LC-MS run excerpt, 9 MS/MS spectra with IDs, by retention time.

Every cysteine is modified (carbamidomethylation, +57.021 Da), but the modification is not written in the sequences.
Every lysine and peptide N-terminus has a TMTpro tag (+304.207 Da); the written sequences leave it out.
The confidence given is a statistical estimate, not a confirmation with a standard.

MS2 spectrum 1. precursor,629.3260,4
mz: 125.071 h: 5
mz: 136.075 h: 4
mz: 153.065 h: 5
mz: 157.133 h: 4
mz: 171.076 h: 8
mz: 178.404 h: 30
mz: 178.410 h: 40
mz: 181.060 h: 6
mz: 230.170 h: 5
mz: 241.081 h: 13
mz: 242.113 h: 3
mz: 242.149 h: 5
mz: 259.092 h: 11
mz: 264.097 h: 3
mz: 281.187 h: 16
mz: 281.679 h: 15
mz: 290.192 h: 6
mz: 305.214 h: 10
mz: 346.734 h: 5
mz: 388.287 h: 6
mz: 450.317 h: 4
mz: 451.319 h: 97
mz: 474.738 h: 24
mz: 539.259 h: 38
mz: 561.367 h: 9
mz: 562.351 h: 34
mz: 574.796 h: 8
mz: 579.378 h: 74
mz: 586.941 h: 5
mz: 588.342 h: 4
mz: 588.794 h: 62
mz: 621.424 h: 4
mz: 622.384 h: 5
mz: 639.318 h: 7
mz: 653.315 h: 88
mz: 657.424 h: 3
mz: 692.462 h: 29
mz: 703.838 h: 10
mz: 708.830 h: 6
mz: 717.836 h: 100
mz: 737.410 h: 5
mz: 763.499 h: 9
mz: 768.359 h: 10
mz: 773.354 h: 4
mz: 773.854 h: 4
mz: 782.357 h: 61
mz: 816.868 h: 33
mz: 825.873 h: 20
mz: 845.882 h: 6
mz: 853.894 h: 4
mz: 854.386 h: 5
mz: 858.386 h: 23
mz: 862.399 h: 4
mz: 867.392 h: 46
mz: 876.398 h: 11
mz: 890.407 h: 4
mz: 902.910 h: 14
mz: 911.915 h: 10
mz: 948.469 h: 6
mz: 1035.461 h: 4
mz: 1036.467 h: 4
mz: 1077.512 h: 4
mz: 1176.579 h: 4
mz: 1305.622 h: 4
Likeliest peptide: RGEGEDEVEEESTALQK 0.99
Mods: only the fixed ones; Mass error: +0.3 ppm; Protein match: Remodeling and spacing factor 1 (RSF1, Q96T23)
Peak identities: {"241.081": "EE-H2O internal", "242.149": "LQ internal", "259.092": "EE internal", "281.679": "y2-NH3²⁺", "290.192": "y2²⁺", "305.214": "intact tag", "346.734": "y3²⁺", "451.319": "y1", "474.738": "b6²⁺", "539.259": "b7²⁺", "561.367": "y2-H2O", "562.351": "y2-NH3", "579.378": "y2", "588.794": "b8²⁺", "653.315": "b9²⁺", "692.462": "y3", "708.830": "b10-H2O²⁺", "717.836": "b10²⁺", "763.499": "y4", "773.354": "b11-H2O²⁺", "773.854": "b11-H2O²⁺ isotope", "782.357": "b11²⁺", "816.868": "b12-H2O²⁺", "825.873": "b12²⁺", "867.392": "b13-H2O²⁺", "876.398": "b13²⁺", "902.910": "b14-H2O²⁺", "911.915": "b14²⁺", "948.469": "b6", "1077.512": "b7", "1176.579": "b8", "1305.622": "b9"}

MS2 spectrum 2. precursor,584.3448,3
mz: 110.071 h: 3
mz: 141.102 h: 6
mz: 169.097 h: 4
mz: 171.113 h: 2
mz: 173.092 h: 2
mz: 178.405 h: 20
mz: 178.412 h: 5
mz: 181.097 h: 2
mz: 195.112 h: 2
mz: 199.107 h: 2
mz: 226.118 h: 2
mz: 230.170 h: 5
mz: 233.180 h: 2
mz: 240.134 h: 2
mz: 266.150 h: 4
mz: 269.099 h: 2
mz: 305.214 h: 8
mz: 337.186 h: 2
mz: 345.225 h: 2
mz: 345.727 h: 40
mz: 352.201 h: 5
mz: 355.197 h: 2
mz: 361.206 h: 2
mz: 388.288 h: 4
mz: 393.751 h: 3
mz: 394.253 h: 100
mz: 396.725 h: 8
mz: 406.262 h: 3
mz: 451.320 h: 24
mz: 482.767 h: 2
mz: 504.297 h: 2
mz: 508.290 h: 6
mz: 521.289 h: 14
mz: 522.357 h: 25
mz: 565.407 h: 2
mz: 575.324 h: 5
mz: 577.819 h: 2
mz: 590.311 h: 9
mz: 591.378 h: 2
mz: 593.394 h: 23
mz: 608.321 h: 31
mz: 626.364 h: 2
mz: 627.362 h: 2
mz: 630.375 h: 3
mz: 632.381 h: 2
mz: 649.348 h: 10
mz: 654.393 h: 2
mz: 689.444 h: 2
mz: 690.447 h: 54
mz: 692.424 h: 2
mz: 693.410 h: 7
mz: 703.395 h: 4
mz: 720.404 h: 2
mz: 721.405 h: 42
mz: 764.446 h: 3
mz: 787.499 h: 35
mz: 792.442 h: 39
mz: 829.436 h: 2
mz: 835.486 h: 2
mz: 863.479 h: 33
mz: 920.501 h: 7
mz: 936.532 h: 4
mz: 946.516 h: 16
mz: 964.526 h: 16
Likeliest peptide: TDSLAATPPAAK 0.99
Mods: only the fixed ones; Mass error: +0.2 ppm; Protein match: Insulin receptor substrate 2 (IRS2, Q9Y4H2)
Peak identities: {"141.102": "PA-CO internal", "169.097": "PA internal", "171.113": "TP-CO internal", "173.092": "AT internal", "181.097": "TP-H2O internal", "195.112": "PP internal", "199.107": "TP internal", "240.134": "PAA internal", "266.150": "PPA internal", "305.214": "intact tag", "337.186": "PPAA internal", "345.727": "y4²⁺", "394.253": "y5²⁺", "406.262": "b1", "451.320": "y1", "521.289": "b2", "522.357": "y2", "590.311": "b3-H2O", "593.394": "y3", "608.321": "b3", "690.447": "y4", "693.410": "a4", "703.395": "b4-H2O", "721.405": "b4", "764.446": "a5", "787.499": "y5", "792.442": "b5", "835.486": "a6", "863.479": "b6", "936.532": "a7", "946.516": "b7-H2O", "964.526": "b7"}

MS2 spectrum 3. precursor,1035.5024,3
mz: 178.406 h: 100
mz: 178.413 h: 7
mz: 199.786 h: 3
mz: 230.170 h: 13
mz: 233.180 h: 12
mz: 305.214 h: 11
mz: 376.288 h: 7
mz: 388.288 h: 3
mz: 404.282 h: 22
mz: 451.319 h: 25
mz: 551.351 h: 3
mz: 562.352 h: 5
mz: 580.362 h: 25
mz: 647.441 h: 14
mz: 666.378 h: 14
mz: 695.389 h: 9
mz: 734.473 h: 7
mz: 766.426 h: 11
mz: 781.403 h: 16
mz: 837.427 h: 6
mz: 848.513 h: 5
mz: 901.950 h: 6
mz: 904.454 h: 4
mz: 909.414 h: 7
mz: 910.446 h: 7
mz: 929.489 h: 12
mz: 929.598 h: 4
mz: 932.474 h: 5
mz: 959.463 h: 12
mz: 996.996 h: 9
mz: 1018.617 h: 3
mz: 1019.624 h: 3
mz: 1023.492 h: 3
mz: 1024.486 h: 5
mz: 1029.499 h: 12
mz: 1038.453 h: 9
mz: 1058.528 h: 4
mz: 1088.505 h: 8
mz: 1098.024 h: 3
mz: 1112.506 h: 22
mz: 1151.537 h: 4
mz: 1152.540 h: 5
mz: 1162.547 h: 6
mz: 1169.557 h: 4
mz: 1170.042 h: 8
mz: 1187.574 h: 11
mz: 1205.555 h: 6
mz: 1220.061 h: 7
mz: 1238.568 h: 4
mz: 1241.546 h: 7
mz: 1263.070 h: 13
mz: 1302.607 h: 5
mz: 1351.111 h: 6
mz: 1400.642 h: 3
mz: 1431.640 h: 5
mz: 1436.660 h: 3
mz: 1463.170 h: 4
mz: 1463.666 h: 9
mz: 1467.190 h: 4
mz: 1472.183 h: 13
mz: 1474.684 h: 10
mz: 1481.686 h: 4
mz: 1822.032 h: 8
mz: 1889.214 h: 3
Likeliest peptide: VFDDESDEKEDEEYADEK 0.99
Mods: only the fixed ones; Mass error: +1.2 ppm; Protein match: 17S U2 SnRNP complex component HTATSF1 (HTATSF1, O43719)
Peak identities: {"305.214": "intact tag", "376.288": "a1", "404.282": "b1", "451.319": "y1", "551.351": "b2", "562.352": "y2-H2O", "580.362": "y2", "666.378": "b3", "695.389": "y3", "766.426": "y4", "781.403": "b4", "837.427": "b9²⁺", "901.950": "b10²⁺", "910.446": "b5", "929.489": "y5", "932.474": "y10²⁺", "959.463": "b11²⁺", "996.996": "y11²⁺", "1029.499": "precursor-H2O³⁺", "1058.528": "y6", "1088.505": "b13²⁺", "1098.024": "y13²⁺", "1112.506": "b7", "1162.547": "y14²⁺", "1169.557": "y7-H2O", "1170.042": "b14²⁺", "1187.574": "y7", "1205.555": "b15²⁺", "1220.061": "y15²⁺", "1241.546": "b8", "1263.070": "b16²⁺", "1302.607": "y8", "1351.111": "y17²⁺", "1431.640": "y9"}

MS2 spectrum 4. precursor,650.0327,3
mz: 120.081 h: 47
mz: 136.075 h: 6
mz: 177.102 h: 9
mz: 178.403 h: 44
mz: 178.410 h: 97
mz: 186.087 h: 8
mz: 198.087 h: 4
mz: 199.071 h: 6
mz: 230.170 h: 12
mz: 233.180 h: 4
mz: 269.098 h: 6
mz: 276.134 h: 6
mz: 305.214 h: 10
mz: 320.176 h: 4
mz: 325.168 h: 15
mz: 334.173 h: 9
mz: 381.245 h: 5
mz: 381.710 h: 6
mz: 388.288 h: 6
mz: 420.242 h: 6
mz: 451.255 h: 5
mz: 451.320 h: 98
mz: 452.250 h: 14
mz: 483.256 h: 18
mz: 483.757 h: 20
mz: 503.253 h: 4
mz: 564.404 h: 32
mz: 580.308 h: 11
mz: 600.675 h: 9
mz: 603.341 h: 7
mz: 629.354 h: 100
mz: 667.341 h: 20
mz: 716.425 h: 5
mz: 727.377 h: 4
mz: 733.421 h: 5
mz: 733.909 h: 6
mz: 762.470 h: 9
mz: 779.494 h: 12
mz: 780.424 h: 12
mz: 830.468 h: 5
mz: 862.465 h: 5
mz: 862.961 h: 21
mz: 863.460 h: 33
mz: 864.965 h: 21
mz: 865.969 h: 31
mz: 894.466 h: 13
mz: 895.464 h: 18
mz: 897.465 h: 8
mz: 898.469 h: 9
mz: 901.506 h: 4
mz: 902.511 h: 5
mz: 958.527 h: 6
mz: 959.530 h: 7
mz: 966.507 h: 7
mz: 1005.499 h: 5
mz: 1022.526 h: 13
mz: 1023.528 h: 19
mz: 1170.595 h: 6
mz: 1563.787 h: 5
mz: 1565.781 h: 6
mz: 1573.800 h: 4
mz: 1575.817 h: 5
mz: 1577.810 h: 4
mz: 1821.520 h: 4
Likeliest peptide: M[Oxidation]QSINAGFQSLK 0.99
Mods: oxidation on M1; Mass error: +0.9 ppm; Protein match: Transcription factor AP-4 (TFAP4, Q01664)
Peak identities: {"120.081": "immonium F", "276.134": "AGF internal", "305.214": "intact tag", "381.245": "y4-H2O²⁺", "451.320": "y1", "452.250": "b1", "564.404": "y2", "580.308": "b2", "603.341": "b3-CH4SO", "667.341": "b3", "716.425": "b4-CH4SO", "762.470": "y4-NH3", "779.494": "y4", "780.424": "b4", "830.468": "b5-CH4SO", "894.466": "b5", "901.506": "b6-CH4SO", "958.527": "b7-CH4SO", "959.530": "b7-CH4SO isotope", "1005.499": "b7-NH3", "1022.526": "b7"}

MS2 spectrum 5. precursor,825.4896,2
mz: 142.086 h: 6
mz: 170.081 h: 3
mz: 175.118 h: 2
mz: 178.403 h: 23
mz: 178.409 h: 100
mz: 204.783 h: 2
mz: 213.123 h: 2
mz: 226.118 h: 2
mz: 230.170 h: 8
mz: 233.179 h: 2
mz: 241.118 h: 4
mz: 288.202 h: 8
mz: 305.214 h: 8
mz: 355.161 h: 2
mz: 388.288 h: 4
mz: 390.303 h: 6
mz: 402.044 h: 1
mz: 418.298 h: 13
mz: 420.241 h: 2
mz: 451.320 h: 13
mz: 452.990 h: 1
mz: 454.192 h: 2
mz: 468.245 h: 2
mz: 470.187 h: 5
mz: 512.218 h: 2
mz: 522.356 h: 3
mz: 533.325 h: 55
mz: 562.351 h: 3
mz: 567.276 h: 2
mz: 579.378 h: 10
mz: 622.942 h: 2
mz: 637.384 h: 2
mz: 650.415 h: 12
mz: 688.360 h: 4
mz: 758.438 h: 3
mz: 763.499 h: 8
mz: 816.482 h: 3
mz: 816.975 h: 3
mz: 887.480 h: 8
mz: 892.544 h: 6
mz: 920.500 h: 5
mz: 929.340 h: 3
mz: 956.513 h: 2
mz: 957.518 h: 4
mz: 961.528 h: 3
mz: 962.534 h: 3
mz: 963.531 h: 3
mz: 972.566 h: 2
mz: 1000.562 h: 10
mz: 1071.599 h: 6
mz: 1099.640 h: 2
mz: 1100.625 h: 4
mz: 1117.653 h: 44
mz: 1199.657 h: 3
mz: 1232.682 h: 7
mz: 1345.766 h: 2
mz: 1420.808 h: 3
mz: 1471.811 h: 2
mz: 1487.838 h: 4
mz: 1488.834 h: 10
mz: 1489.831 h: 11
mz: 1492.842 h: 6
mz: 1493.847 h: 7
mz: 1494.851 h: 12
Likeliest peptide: LDPQELAQK 0.99
Mods: only the fixed ones; Mass error: +0.1 ppm; Protein match: Tetratricopeptide repeat protein 28 (TTC28, Q96AY4)
Peak identities: {"226.118": "PQ internal", "305.214": "intact tag", "355.161": "PQE internal", "390.303": "a1", "418.298": "b1", "451.320": "y1", "468.245": "PQEL internal", "470.187": "DPQE internal", "533.325": "b2", "562.351": "y2-NH3", "579.378": "y2", "650.415": "y3", "758.438": "b4", "763.499": "y4", "816.482": "precursor-H2O²⁺", "816.975": "precursor-NH3²⁺", "887.480": "b5", "892.544": "y5", "972.566": "a6", "1000.562": "b6", "1071.599": "b7", "1099.640": "y7-H2O", "1100.625": "y7-NH3", "1117.653": "y7", "1199.657": "b8", "1232.682": "y8"}

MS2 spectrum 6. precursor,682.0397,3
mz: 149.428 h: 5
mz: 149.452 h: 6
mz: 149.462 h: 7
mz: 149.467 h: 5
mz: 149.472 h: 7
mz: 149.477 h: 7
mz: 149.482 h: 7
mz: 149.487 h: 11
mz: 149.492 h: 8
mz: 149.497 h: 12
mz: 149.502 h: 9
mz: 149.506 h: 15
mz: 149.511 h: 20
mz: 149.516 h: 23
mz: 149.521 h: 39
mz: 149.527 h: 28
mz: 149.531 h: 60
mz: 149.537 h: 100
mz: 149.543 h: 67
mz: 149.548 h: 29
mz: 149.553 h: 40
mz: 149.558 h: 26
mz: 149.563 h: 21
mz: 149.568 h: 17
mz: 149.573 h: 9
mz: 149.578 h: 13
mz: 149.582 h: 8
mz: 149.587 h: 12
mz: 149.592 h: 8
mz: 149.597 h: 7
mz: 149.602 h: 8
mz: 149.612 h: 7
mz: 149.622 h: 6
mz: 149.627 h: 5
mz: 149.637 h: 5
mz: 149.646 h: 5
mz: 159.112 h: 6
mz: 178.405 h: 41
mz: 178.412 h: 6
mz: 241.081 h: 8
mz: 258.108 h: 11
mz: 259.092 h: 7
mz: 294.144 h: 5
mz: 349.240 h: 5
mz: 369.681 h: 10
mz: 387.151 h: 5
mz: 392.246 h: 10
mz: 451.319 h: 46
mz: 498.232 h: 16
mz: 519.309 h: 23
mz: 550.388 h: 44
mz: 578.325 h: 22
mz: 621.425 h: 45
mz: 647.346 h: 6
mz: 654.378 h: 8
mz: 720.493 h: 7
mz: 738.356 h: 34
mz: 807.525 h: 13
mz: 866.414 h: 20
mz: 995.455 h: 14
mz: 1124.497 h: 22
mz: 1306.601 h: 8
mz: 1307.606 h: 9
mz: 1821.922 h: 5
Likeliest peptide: SWCQEELSVAVK 0.99
Mods: only the fixed ones; Mass error: +0.8 ppm; Protein match: Stalled ribosome sensor GCN1 (GCN1, Q92616)
Peak identities: {"387.151": "QEE internal", "392.246": "b1", "451.319": "y1", "550.388": "y2", "578.325": "b2", "621.425": "y3", "720.493": "y4", "738.356": "b3", "807.525": "y5", "866.414": "b4", "995.455": "b5", "1124.497": "b6", "1306.601": "b8-H2O", "1307.606": "b8-H2O isotope"}

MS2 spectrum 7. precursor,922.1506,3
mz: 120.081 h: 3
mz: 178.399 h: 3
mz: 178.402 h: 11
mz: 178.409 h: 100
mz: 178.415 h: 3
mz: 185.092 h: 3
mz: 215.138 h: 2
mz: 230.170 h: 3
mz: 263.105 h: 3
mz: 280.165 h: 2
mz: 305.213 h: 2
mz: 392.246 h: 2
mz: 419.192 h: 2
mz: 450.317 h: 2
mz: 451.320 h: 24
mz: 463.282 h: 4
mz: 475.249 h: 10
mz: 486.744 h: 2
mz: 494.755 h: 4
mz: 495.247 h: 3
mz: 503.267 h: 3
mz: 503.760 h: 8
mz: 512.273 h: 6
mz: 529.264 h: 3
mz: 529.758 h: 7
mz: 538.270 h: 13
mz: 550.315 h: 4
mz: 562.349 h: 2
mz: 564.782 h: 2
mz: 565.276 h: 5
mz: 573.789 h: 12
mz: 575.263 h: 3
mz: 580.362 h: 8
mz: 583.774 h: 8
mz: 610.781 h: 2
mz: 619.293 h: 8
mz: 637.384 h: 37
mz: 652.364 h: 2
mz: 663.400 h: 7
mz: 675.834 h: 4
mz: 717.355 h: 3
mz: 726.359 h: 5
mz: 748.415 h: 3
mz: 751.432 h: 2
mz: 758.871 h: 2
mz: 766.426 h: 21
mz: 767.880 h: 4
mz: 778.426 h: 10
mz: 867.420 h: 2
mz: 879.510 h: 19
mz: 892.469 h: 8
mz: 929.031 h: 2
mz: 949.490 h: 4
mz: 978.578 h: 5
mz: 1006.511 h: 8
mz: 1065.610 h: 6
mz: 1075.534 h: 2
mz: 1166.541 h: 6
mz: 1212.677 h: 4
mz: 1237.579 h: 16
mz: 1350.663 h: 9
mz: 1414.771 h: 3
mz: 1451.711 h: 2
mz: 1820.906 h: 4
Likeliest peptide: SASLDNGGCALTTFSVLEGEK 0.99
Mods: only the fixed ones; Mass error: +1.9 ppm; Protein match: Sterol O-acyltransferase 1 (SOAT1, P35610)
Peak identities: {"120.081": "immonium F", "215.138": "LT internal", "305.213": "intact tag", "392.246": "b1", "451.320": "y1", "463.282": "b2", "550.315": "b3", "562.349": "y2-H2O", "580.362": "y2", "637.384": "y3", "663.400": "b4", "748.415": "y4-H2O", "766.426": "y4", "778.426": "b5", "879.510": "y5", "892.469": "b6", "949.490": "b7", "978.578": "y6", "1006.511": "b8", "1065.610": "y7", "1166.541": "b9", "1212.677": "y8", "1237.579": "b10", "1350.663": "b11", "1414.771": "y10", "1451.711": "b12"}

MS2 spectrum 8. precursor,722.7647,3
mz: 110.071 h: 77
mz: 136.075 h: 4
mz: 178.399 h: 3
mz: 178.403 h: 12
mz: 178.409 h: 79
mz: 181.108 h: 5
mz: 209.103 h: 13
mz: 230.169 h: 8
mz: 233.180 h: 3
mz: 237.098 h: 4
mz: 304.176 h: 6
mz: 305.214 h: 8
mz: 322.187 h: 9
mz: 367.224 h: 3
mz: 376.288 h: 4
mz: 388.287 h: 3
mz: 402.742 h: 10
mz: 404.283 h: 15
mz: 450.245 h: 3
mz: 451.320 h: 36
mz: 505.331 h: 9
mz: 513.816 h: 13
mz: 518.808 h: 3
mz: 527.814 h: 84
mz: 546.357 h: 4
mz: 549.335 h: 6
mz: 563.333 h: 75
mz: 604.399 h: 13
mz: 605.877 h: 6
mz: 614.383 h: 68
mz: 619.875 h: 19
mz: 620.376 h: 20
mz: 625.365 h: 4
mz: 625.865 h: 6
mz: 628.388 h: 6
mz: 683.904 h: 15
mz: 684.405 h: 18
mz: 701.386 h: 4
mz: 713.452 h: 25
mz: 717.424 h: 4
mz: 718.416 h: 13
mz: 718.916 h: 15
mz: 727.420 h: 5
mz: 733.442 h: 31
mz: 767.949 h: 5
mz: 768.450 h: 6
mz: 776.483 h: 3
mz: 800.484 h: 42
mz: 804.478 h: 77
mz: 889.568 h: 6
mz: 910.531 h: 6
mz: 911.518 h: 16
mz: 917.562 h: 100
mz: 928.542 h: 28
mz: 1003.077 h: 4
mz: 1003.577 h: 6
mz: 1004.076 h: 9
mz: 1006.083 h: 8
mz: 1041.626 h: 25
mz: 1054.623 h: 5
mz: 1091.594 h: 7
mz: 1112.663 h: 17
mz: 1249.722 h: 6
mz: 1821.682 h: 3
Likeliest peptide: VTVEALHALQSVYK 0.99
Mods: only the fixed ones; Mass error: +0.8 ppm; Protein match: Protein fantom (RPGRIP1L, Q68CZ1)
Peak identities: {"110.071": "immonium H", "136.075": "immonium Y", "181.108": "HA-CO internal", "209.103": "HA internal", "305.214": "intact tag", "322.187": "ALH internal", "376.288": "a1", "404.283": "b1", "450.245": "HALQ internal", "451.320": "y1", "505.331": "b2", "518.808": "b7-H2O²⁺", "527.814": "b7²⁺", "563.333": "b8²⁺", "604.399": "b3", "614.383": "y2", "619.875": "b9²⁺", "620.376": "b9²⁺ isotope", "625.365": "y8²⁺", "683.904": "b10²⁺", "684.405": "b10²⁺ isotope", "713.452": "y3", "717.424": "y10²⁺", "718.416": "b11-H2O²⁺", "718.916": "b11-H2O²⁺ isotope", "727.420": "b11²⁺", "733.442": "b4", "767.949": "b12-H2O²⁺", "768.450": "b12-H2O²⁺ isotope", "776.483": "a5", "800.484": "y4", "804.478": "b5", "889.568": "a6", "910.531": "y5-H2O", "911.518": "y5-NH3", "917.562": "b6", "928.542": "y5", "1041.626": "y6", "1054.623": "b7", "1112.663": "y7", "1249.722": "y8"}

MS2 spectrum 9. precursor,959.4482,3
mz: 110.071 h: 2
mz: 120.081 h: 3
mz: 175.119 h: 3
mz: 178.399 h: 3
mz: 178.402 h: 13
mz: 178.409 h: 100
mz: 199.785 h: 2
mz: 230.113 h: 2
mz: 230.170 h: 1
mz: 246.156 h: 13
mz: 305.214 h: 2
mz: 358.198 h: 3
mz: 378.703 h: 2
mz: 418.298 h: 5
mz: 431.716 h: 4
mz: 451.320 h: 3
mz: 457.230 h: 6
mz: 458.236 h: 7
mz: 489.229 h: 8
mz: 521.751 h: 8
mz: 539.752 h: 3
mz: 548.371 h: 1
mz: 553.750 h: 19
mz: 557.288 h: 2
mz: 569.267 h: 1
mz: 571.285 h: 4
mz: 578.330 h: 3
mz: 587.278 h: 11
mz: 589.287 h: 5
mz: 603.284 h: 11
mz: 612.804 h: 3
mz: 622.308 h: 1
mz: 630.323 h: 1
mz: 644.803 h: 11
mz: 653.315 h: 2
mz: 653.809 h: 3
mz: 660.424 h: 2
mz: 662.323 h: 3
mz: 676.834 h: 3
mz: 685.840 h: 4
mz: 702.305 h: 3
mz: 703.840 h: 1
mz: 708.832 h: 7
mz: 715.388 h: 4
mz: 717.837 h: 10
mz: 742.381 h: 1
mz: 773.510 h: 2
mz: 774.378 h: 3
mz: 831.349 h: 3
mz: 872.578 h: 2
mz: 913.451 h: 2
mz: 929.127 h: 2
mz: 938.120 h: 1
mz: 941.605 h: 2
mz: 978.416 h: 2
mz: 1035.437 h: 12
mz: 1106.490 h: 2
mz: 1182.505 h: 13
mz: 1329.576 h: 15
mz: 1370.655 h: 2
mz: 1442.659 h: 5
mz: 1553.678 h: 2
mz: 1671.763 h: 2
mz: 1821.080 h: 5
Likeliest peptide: ICHM[Oxidation]DEVTQIFFGFEDEPDAR 0.99
Mods: oxidation on M4; Mass error: +3.8 ppm; Protein match: NFX1-type zinc finger-containing protein 1 (ZNFX1, Q9P2E3)
Peak identities: {"110.071": "immonium H", "120.081": "immonium F", "175.119": "y1", "230.113": "TQ internal", "246.156": "y2", "305.214": "intact tag", "358.198": "b3²⁺", "418.298": "b1", "431.716": "b4²⁺", "458.236": "y4", "489.229": "b5²⁺", "553.750": "b6²⁺", "569.267": "y5-H2O", "578.330": "b2", "587.278": "y5", "603.284": "b7²⁺", "644.803": "b8-H2O²⁺", "653.809": "b8²⁺", "702.305": "y6", "708.832": "b9-H2O²⁺", "715.388": "b3", "717.837": "b9²⁺", "774.378": "b10²⁺", "831.349": "y7", "913.451": "b5-CH4SO", "978.416": "y8", "1035.437": "y9", "1106.490": "b6", "1182.505": "y10", "1329.576": "y11", "1442.659": "y12", "1553.678": "y13-NH3", "1671.763": "y14"}

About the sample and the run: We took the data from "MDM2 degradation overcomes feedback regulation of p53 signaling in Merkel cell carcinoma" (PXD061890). The biological source of the sample is Homo sapiens. enzyme=trypsin. Instrument used: Orbitrap Fusion Lumos. Fragmentation used: HCD.